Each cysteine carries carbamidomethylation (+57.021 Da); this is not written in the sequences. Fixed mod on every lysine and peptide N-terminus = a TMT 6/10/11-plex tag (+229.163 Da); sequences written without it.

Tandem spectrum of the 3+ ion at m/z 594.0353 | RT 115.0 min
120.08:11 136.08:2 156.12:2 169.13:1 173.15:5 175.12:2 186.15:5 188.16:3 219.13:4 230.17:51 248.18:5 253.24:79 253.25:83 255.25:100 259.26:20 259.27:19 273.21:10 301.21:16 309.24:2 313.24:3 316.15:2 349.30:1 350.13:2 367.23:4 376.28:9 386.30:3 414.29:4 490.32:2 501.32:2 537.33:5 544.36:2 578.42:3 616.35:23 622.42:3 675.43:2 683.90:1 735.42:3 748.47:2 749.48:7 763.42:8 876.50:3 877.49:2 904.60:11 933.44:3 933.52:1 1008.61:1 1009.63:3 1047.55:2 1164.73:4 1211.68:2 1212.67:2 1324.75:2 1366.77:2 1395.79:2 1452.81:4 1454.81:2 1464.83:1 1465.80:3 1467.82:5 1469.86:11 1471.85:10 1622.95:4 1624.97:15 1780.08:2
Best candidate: ALSDFLGNKK, probability 99%
Chemical formula: C73[13C]12H141N16[15N]3O21; Backbone bonds with an ion: 9 of 9; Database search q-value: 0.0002; From protein: Uncharacterized protein (MGAL_10B011156, A0A8B6DLB8); Residues: 202-211; Taxon: Mytilus galloprovincialis
Annotation: immonium F at 120.08 | intact tag at 230.17 | a1 at 273.21 | b1 at 301.21 | y1 at 376.28 | a2 at 386.30 | b2 at 414.29 | b3 at 501.32 | b4 at 616.35 | y8++ at 683.90 | a5 at 735.42 | b5 at 763.42 | b6 at 876.50 | y4 at 904.60 | b7 at 933.52 | b8 at 1047.55 | y6 at 1164.73 | p at 1780.08

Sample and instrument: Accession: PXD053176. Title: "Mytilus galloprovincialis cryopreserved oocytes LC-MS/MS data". In terms of species, the sample is from Mytilus galloprovincialis. Digest: trypsin. Tandem mass spectra were obtained on LTQ Orbitrap Elite.